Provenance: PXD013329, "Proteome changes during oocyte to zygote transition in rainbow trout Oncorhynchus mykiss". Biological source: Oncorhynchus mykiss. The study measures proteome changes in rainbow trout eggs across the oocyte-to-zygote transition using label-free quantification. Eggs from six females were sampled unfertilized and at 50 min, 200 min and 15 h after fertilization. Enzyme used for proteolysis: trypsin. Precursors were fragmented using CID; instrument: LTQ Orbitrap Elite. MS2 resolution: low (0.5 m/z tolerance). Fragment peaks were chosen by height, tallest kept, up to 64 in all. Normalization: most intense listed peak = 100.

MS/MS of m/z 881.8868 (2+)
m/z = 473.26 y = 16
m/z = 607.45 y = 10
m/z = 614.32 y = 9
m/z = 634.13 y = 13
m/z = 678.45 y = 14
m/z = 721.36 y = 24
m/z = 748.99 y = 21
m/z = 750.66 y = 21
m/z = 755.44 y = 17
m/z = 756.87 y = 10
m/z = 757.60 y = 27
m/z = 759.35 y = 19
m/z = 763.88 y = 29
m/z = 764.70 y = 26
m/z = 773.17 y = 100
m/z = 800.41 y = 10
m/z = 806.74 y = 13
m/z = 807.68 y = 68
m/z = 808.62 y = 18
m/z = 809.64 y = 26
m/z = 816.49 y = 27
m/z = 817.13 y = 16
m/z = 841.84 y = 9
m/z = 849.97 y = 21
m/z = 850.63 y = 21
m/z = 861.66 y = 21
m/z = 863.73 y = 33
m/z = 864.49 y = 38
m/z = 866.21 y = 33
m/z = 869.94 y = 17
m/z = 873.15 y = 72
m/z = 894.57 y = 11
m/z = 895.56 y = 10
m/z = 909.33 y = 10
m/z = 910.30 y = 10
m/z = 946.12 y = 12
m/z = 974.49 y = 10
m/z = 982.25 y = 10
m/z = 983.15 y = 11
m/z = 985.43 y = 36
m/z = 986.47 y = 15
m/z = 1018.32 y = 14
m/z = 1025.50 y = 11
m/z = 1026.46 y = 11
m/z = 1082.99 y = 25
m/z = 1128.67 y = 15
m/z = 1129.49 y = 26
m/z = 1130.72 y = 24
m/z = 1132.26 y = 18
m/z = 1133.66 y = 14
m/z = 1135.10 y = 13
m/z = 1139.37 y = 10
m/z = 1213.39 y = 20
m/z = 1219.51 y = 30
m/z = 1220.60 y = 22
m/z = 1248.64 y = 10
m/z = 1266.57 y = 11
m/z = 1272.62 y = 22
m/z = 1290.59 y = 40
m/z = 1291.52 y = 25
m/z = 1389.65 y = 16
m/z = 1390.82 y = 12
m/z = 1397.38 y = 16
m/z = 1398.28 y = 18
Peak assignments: {"y(6)": 721.36, "y(8) +TY": 985.43, "y(10) +SF": 1219.51, "y(11) +A": 1290.59, "y(12) +V": 1389.65, "y(13)++ +Q": 759.35, "b(4)": 473.26, "b(10)": 1129.49, "b(11) +H": 1266.57, "b(13)++ +MM(ox)": 773.17, "b(6)-NH3": 614.32, "b(9)-NH3": 1025.50, "b(11)-H2O": 1248.64, "parent-H2O++": 873.15, "y(8) isotope": 986.47, "y(10) isotope": 1220.60, "y(11) isotope": 1291.52, "y(12) isotope": 1390.82}
Sequences that fit:
1) NMQVASFTYSHMM(ox)SL (0.70)
2) NMQVASFTYSHM(ox)MSL (0.30)
These differ only in where the modification sits.